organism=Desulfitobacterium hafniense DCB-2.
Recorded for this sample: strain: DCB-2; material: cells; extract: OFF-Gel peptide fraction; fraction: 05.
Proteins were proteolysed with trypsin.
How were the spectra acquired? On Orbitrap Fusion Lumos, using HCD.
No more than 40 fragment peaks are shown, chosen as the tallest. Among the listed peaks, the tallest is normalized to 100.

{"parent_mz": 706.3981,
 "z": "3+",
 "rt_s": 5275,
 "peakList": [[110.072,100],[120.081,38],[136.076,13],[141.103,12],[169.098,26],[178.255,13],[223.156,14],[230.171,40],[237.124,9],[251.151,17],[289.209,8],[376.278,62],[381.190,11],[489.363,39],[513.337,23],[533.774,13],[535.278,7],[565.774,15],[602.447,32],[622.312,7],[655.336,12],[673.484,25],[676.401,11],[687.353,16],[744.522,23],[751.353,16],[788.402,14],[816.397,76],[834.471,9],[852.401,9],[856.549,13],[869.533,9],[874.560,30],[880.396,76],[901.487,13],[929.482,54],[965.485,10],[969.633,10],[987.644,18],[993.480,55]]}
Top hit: unassigned